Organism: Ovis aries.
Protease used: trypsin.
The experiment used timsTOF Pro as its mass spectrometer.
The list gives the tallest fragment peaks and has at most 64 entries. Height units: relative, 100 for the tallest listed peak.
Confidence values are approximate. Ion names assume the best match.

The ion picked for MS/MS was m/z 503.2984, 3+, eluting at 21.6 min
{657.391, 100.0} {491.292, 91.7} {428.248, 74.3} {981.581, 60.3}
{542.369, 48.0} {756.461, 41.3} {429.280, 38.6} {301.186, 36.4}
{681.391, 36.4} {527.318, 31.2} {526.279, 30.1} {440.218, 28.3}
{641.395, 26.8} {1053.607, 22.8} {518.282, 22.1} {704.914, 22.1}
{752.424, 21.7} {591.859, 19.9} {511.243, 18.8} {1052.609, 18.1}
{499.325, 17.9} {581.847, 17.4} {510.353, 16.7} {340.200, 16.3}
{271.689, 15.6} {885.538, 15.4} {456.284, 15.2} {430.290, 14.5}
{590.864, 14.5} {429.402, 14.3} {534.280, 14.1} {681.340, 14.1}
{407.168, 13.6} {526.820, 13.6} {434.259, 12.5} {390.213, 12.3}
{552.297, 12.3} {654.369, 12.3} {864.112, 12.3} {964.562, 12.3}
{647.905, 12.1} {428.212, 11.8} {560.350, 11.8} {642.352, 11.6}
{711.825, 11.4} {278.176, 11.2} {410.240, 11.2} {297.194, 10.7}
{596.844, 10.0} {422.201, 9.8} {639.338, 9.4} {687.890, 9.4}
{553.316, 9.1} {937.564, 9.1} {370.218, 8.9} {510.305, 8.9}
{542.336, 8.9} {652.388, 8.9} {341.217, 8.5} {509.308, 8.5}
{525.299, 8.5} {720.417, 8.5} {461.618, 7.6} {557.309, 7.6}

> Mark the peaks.
301.186 = y3, 429.280 = y4, 542.369 = y5, 271.689 = y5^2+, 657.391 = y6, 756.461 = y7, 981.581 = y9, 491.292 = y9^2+, 1052.609 = y10, 590.864 = y11^2+, 704.914 = y13^2+, 456.284 = b4, 527.318 = b5, 752.424 = b7, 681.391 = b13^2+, 370.218 = y7-17^2+, 964.562 = y9-17, 581.847 = y11-18^2+, 509.308 = b5-18, 499.325 = a5, 297.194 = int KAP, 428.248 = int DIKA, 1053.607 = y10 iso1

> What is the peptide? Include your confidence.
VDIKAPQVDIKGPK [secure]